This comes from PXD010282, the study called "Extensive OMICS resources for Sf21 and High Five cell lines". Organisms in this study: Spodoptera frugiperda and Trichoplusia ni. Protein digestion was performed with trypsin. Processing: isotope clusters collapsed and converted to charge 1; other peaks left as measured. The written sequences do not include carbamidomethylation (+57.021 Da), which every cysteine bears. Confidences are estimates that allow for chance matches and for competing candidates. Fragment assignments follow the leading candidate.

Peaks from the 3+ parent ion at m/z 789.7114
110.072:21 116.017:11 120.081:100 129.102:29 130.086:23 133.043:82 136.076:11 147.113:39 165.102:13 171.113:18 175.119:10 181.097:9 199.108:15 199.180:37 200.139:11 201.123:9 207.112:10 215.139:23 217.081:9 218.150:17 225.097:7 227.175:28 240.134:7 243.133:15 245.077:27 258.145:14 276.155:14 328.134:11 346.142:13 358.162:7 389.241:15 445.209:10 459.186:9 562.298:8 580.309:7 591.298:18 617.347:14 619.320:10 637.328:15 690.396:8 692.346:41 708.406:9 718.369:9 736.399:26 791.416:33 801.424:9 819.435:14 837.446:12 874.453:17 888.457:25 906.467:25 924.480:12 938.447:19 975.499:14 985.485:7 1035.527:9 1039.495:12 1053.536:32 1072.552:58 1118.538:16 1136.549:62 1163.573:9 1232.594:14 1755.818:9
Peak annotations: imm. H 110.072 | imm. F 120.081 | y1-H2O 129.102 | y1-NH3 130.086 | imm. C(cam) 133.043 | y1 147.113 | internal-PT-CO 171.113 | internal-PT-H2O 181.097 | internal-PT 199.108 | internal-LL-CO 199.180 | internal-LS 201.123 | a2 215.139 | internal-SH 225.097 | internal-LL 227.175 | b2 243.133 | y2-H2O 258.145 | y2 276.155 | internal-PTM(ox)-H2O 328.134 | internal-PTM(ox) 346.142 | internal-DLE 358.162 | y3 389.241 | internal-PTM(ox)V 445.209 | b5-H2O 562.298 | b5 580.309 | y5 591.298 | b6-H2O 619.320 | b6 637.328 | y6 692.346 | a7 708.406 | b7 736.399 | y7 791.416 | b8-H2O 819.435 | b8 837.446 | y8-CH4SO 874.453 | b9-H2O 906.467 | b9 924.480 | y8 938.447 | y9-CH4SO 975.499 | y9 1039.495 | b10-H2O 1053.536 | y10-CH4SO 1072.552 | y10-H2O 1118.538 | y10 1136.549
Peptide call: ELLSHGVTSFCPTM(ox)VTSDLEK
How sure: confident
Could also be: none found
Formula: C101H163N25O36S2
Monoisotopic mass: 2366.1134 Da
Cleavages seen: 15 of 20
Neutral mass: 2366.112 Da
Stretches of unproven order: E1-L2, L3-H5, F10-C11, S17-D18